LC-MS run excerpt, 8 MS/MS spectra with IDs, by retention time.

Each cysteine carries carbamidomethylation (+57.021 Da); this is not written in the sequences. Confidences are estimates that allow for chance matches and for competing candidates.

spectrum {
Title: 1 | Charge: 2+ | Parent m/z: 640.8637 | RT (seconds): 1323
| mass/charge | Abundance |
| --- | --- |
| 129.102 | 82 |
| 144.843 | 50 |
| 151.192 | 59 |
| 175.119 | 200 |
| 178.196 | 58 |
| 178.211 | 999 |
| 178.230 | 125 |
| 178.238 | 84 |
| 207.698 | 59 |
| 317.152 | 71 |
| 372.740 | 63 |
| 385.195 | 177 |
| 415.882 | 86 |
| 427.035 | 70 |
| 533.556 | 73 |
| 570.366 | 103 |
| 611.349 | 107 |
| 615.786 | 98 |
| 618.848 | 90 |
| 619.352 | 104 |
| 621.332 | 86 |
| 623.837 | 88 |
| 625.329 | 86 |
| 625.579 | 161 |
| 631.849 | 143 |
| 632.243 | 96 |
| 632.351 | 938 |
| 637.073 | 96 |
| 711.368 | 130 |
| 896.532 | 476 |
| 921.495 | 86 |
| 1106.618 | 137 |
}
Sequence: NNRPTQPLKGR, 90%
Backbone bonds with an ion: 4 of 10
Fragment matches:
175.119,y1
385.195,b3
570.366,y5
631.849,prec-H2O++
632.351,prec-NH3++
896.532,y8
921.495,b8
1106.618,b10

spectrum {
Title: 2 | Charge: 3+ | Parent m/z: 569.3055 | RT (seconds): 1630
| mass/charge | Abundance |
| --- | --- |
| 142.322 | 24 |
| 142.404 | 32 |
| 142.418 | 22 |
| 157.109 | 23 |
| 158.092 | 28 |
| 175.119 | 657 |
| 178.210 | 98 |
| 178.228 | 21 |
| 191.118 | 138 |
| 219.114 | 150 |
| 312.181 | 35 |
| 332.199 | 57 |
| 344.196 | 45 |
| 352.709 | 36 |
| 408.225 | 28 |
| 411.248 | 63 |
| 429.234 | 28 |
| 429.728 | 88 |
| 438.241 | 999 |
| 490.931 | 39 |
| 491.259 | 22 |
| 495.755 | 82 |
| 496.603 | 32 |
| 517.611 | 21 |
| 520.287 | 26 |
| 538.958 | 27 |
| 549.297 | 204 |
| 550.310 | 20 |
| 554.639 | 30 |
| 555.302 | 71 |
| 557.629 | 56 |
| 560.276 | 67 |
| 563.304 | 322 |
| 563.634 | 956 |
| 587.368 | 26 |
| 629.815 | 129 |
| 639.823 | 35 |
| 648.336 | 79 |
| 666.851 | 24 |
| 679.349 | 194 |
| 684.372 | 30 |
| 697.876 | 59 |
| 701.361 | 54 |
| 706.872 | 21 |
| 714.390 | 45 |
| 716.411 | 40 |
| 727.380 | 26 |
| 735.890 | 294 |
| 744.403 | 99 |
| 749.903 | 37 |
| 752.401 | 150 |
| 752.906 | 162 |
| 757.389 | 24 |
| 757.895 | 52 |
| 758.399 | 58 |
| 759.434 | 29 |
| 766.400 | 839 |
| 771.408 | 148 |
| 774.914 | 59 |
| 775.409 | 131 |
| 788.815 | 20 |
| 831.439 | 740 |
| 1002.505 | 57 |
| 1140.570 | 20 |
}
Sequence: FALVREDGGGHRVHR, 99%
Backbone bonds with an ion: 10 of 14
Fragment matches:
157.109,y1-H2O
158.092,y1-NH3
175.119,y1
191.118,a2
219.114,b2
312.181,y2
332.199,b3
344.196,y5-NH3++
352.709,y5++
411.248,y3
429.728,y8-NH3++
438.241,y8++
495.755,y9++
496.603,y13+++
520.287,y14+++
560.276,y10++
563.304,prec-H2O+++
563.634,prec-NH3+++
587.368,b5
629.815,y11-NH3++
639.823,b12-NH3++
648.336,b12++
679.349,y12-NH3++
697.876,b13++
716.411,b6
735.890,y13-NH3++
744.403,y13++
757.389,b14-H2O++
766.400,b14++
771.408,y14-NH3++
831.439,b7
1002.505,b10

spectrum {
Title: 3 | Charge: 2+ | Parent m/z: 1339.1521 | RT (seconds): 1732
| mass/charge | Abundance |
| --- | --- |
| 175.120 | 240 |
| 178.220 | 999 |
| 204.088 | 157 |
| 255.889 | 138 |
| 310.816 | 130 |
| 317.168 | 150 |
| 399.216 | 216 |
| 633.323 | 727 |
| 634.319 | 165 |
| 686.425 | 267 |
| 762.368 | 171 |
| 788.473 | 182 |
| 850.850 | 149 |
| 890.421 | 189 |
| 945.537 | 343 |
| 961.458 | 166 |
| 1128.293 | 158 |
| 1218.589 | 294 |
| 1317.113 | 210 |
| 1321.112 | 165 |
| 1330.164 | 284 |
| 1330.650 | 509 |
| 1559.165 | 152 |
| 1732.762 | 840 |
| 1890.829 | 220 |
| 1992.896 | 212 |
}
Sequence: GKKATTVTGTPCQEWAAQEPHSHR, 90%
Backbone bonds with an ion: 10 of 23
Fragment matches:
175.120,y1
399.216,y3
633.323,y5
686.425,b7
762.368,y6
890.421,y7
945.537,b10
961.458,y8
1218.589,y10
1330.164,prec-H2O++
1330.650,prec-NH3++
1732.762,y14
1890.829,y16

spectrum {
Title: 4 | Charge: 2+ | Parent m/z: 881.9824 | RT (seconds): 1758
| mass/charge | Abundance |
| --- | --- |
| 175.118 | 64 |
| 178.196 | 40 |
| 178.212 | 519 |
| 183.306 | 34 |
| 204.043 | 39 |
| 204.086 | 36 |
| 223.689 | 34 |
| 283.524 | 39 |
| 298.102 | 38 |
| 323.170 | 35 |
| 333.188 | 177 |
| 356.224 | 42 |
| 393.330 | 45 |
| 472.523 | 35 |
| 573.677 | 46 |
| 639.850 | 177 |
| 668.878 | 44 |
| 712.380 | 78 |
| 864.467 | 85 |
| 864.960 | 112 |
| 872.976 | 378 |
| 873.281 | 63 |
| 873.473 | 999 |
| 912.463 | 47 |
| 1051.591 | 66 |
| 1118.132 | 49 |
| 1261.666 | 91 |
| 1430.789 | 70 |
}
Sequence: QKVEPLRAELHEGTR, 90%
Backbone bonds with an ion: 6 of 14
Fragment matches:
175.118,y1
333.188,y3
356.224,b3
639.850,y11++
712.380,y6
872.976,prec-H2O++
873.473,prec-NH3++
912.463,y8
1051.591,b9
1261.666,y11-NH3
1430.789,b12

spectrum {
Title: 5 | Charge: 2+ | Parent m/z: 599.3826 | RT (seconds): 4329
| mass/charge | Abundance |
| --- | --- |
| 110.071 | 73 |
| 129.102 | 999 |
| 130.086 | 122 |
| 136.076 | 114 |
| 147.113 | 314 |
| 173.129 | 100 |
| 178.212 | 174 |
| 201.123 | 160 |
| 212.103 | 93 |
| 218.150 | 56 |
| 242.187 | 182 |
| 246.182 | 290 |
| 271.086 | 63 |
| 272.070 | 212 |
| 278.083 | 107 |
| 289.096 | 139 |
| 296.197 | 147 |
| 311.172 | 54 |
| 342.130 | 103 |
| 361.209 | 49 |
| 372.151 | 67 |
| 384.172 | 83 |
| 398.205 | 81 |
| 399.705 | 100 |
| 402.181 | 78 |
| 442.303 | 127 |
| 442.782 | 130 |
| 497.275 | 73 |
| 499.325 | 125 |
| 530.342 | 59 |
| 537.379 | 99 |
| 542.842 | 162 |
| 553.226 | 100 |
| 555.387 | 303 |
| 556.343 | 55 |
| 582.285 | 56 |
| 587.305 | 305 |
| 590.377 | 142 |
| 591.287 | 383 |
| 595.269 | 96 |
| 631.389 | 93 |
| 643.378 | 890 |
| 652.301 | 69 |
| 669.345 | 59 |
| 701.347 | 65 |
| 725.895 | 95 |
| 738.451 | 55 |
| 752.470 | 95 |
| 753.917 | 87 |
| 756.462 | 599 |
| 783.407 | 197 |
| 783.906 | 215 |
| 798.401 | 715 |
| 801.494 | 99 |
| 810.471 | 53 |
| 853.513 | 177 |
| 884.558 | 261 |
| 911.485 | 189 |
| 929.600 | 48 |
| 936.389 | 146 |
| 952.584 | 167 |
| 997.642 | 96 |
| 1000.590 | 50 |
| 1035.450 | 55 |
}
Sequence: LSLKLPSNVVK, 99%
Backbone bonds with an ion: 8 of 10
Fragment matches:
129.102,y1-H2O
130.086,y1-NH3
147.113,y1
173.129,a2
201.123,b2
242.187,LK internal
246.182,y2
296.197,b3-H2O
398.205,PSNV internal
442.303,b4
442.782,y8++
497.275,PSNVV internal
499.325,y9++
537.379,b5-H2O
542.842,y10++
555.387,b5
590.377,prec-H2O++
643.378,y6
738.451,y7-H2O
756.462,y7
853.513,b8
884.558,y8
952.584,b9
997.642,y9

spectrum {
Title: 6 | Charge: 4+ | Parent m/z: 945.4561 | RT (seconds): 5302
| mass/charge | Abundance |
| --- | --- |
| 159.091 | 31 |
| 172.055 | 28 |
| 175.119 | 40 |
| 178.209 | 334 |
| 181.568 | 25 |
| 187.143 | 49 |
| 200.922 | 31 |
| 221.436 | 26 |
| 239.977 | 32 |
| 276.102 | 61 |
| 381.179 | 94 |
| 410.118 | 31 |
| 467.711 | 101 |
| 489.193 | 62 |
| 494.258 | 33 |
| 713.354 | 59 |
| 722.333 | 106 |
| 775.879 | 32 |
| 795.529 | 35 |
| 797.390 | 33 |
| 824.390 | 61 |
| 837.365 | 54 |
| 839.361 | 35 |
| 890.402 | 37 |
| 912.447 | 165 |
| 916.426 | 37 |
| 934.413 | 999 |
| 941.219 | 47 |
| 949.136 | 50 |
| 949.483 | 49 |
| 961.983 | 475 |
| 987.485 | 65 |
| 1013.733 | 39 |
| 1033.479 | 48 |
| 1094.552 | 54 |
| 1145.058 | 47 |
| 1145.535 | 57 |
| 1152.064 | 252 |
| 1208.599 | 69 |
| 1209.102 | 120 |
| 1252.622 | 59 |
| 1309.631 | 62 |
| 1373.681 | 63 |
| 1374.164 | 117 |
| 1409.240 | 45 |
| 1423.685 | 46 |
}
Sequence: TLDPERLGQEGVQREDVPPADLSDQVPDTESETR, 90%
Backbone bonds with an ion: 11 of 33
Fragment matches:
175.119,y1
187.143,a2
381.179,PPAD internal
467.711,y8++
494.258,PPADL internal
722.333,y6
837.365,y7
912.447,b16++
934.413,y8
949.136,b26+++
961.983,b17++
1033.479,y9
1094.552,b20++
1152.064,b21++
1208.599,b22++
1209.102,b22++ M+1
1309.631,b24++
1373.681,b25++

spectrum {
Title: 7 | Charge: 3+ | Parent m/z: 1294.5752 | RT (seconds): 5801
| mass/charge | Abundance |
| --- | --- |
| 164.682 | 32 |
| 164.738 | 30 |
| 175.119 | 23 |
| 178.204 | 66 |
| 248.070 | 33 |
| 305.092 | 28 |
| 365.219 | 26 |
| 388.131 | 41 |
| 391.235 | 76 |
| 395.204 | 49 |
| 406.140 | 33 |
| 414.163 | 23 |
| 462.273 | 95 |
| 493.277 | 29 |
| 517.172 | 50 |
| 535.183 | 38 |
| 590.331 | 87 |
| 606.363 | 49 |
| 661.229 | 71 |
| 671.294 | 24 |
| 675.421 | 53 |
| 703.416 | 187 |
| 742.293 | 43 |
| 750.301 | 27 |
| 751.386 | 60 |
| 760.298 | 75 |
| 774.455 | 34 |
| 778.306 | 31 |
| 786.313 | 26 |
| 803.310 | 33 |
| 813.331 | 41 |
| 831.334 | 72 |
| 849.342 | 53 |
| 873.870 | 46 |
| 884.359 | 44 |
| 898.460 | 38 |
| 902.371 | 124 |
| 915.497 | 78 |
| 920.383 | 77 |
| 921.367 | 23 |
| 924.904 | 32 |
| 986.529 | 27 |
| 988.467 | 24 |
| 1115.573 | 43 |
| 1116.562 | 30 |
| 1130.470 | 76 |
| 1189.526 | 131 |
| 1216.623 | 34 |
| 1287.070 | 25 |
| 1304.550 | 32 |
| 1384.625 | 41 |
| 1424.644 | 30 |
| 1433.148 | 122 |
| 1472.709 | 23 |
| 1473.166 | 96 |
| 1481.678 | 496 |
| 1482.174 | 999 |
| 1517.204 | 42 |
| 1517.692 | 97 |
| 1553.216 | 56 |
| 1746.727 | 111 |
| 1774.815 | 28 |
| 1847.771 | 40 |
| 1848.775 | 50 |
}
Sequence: CSGTEGSVAAPPPVAQLPDAETPSEEDCMFGNGKGYR, 99%
Backbone bonds with an ion: 18 of 36
Fragment matches:
175.119,y1
248.070,b2
305.092,b3
365.219,PPVA internal
388.131,b4-H2O
391.235,PPPV internal
395.204,y3
406.140,b4
462.273,PPPVA internal
493.277,PPVAQ internal
517.172,b5-H2O
535.183,b5
590.331,PPPVAQ internal
606.363,PPVAQL internal
661.229,b7-H2O
751.386,y7
760.298,b8-H2O
778.306,b8
831.334,b9-H2O
849.342,b9
873.870,y15++
898.460,y8
902.371,b10-H2O
920.383,b10
1130.470,y20++
1189.526,y10
1304.550,y11
1384.625,y25++
1424.644,y26-NH3++
1433.148,y26++
1473.166,y27-NH3++
1481.678,y27++
1482.174,y27++ M+1
1517.204,y28++
1746.727,y15
1847.771,y16
1848.775,y16 M+1

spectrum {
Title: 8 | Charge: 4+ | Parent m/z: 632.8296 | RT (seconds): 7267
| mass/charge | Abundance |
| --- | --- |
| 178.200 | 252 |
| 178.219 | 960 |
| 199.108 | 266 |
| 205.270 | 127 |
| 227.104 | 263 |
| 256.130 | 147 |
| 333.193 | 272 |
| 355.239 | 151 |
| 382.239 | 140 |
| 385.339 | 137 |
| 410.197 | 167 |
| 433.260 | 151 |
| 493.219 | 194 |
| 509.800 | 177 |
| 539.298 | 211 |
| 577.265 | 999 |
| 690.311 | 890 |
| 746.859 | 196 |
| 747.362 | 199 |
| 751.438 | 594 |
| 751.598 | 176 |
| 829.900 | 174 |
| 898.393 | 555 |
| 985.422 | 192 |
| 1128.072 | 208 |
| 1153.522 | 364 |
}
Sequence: IQLAPDILATLPEPASPGHQSCGR, 90%
Backbone bonds with an ion: 7 of 23
Fragment matches:
199.108,PE-CO internal
227.104,PE internal
256.130,PAS internal
355.239,b3
493.219,y9++
577.265,y11++
690.311,y13++
746.859,y14++
747.362,y14++ M+1
751.438,b7
898.393,y8
985.422,y9
1153.522,y11

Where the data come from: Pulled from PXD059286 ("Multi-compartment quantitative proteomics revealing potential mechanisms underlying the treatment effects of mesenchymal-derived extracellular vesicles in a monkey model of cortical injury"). This sample is of Macaca mulatta origin. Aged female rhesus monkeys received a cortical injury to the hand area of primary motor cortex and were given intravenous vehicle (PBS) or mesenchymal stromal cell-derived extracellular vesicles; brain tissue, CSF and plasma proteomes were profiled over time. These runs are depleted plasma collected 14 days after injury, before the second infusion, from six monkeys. Sample details: material: depleted plasma; health: cortical injury of primary motor cortex; time: 14 days after injury (before second infusion). Protein digestion was performed with trypsin. Acquired on Orbitrap Fusion Lumos with HCD.